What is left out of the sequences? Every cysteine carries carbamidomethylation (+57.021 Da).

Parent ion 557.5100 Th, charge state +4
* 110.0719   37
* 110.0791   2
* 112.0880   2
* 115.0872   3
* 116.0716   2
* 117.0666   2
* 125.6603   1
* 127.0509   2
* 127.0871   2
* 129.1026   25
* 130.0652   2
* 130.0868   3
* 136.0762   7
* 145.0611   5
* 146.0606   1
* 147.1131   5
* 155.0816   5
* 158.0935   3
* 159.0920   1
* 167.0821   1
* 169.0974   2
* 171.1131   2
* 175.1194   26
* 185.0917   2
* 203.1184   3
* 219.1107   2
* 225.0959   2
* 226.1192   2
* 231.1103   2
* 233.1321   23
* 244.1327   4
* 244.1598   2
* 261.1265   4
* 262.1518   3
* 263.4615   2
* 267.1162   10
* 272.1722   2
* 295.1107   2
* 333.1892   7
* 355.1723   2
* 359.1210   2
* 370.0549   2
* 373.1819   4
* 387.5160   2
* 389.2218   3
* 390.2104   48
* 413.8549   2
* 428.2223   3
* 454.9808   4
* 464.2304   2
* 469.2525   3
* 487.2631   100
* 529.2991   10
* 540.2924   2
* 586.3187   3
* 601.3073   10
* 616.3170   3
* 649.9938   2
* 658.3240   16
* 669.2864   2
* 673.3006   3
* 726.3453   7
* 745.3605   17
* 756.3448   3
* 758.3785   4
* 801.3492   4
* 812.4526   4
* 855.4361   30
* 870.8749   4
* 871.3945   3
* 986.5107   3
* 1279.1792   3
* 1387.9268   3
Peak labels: 110.07 [H immonium], 112.09 [R-NH3 immonium], 117.07 [a2], 127.05 [b2-H2O], 127.09 [internal PG-CO], 145.06 [b2], 155.08 [internal PG], 158.09 [y1-NH3], 159.09 [W immonium], 175.12 [y1], 226.12 [internal PGA], 244.13 [y5(2+)], 262.15 [y2], 333.19 [y3], 373.18 [y8(2+)], 390.21 [y4], 469.25 [y5-H2O], 487.26 [y5], 601.31 [y6], 658.32 [y7], 673.30 [b12(2+)], 745.36 [y8], 801.35 [b8], 870.87 [b16(2+)]
Proposed sequence: SGGQAERDRDWSHSGNPGASR, fairly confident
Calculated mass: 2225.9911 Da
Error: +8.9 ppm
Explained intensity: 59%
Backbone bonds with an ion: 11 of 20
Precursor neutral mass: 2226.011 Da

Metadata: The sample analysed here came from Homo sapiens. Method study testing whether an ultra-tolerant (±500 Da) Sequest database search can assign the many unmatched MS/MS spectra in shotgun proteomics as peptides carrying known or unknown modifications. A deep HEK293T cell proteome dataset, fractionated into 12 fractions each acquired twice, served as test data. Sample details: strain: HEK293T; material: cells; method: Q Exactive, data-dependent MS/MS. The protease here was trypsin. The fragments were produced by HCD.